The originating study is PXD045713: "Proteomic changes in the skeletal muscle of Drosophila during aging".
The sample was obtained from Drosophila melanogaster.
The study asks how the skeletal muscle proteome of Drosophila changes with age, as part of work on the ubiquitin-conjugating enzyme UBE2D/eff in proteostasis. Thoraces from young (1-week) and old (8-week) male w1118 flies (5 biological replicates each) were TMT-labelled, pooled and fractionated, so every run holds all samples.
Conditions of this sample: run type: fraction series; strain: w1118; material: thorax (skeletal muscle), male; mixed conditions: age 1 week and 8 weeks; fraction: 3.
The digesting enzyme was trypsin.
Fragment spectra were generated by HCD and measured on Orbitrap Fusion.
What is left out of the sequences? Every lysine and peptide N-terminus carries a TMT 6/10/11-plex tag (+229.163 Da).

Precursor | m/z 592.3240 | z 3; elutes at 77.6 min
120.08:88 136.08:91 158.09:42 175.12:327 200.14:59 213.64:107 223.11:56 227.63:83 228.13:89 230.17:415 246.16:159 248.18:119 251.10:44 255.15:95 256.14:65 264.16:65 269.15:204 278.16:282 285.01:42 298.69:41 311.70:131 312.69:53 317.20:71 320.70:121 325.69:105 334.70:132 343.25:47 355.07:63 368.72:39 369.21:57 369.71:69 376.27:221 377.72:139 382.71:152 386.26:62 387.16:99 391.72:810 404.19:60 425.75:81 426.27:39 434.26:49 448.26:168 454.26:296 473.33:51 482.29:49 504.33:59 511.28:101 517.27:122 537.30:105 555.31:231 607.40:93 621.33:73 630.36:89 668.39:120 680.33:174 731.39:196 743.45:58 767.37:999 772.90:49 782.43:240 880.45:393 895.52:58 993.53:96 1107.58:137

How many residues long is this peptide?
Peptide length = 13 residues.

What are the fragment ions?
175.12  y1 +R
404.19  y3 +ND
517.27  y4 +I
680.33  y5 +Y
767.37  y6 +S
880.45  y7 +I
993.53  y8 +L
1107.58  y9 +N
317.20  b1 +S
454.26  b2 +H
227.63  b2(2+)
555.31  b3 +T
278.16  b3(2+)
668.39  b4 +L
334.70  b4(2+)
782.43  b5 +N
391.72  b5(2+)
895.52  b6 +L
448.26  b6(2+)
158.09  y1-NH3
387.16  y3-NH3
537.30  b3-H2O
269.15  b3-H2O(2+)
325.69  b4-H2O(2+)
382.71  b5-H2O(2+)
621.33  b9-NH3(2+)
426.27  a2
200.14  LN-CO internal
223.11  SY-CO internal
228.13  LN internal
251.10  SY internal
136.08  Imm-Y
230.17  cleaved tag

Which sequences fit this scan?
SHTLNLISYINDR (confidence 99%)

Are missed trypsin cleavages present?
None present.

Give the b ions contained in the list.
b1, b2, b3, b4, b5 and b6.

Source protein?
RNA polymerase-associated protein Rtf1 (Rtf1, Q9W261), residues 629 to 641 (shared; other genes: 1).

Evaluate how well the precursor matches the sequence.
-4.2 ppm, based on a calculated m/z of 592.3265.